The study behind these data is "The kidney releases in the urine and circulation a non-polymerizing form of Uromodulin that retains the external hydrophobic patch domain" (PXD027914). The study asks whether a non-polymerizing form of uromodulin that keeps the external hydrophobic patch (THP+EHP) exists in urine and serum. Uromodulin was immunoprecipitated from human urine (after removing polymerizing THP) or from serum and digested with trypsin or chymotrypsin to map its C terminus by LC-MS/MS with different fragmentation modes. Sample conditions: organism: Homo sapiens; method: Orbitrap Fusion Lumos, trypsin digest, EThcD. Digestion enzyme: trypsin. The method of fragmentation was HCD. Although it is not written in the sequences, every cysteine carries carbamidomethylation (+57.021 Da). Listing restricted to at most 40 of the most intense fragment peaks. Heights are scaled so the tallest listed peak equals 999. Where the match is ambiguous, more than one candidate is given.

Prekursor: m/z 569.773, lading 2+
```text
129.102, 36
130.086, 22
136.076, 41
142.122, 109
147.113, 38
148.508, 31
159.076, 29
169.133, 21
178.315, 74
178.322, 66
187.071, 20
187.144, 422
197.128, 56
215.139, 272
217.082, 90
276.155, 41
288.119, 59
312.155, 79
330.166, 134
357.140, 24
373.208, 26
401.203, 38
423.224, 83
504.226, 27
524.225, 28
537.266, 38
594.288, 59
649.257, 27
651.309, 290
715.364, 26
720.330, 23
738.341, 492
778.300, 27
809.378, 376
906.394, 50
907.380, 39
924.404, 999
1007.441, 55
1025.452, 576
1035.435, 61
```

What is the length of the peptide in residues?
The peptide has 11 residues.

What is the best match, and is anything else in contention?
ITDASGGNFEK 99%

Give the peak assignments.
147.113 = y1 +K, 276.155 = y2 +E, 423.224 = y3 +F, 537.266 = y4 +N, 594.288 = y5 +G, 651.309 = y6 +G, 738.341 = y7 +S, 809.378 = y8 +A, 924.404 = y9 +D, 1025.452 = y10 +T, 215.139 = b2 +IT, 330.166 = b3 +D, 401.203 = b4 +A, 129.102 = y1-H2O, 130.086 = y1-NH3, 720.330 = y7-H2O, 906.394 = y9-H2O, 907.380 = y9-NH3, 1007.441 = y10-H2O, 504.226 = y10-H2O 2+, 197.128 = b2-H2O, 312.155 = b3-H2O, 187.144 = a2, 373.208 = a4, 159.076 = internal-AS, 187.071 = internal-DA, 217.082 = internal-TD, 288.119 = internal-TDA

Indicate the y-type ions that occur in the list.
y1, y2, y3, y4, y5, y6, y7, y8, y9 and y10.

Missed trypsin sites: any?
Missed cleavages: none.

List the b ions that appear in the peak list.
b2, b3 and b4.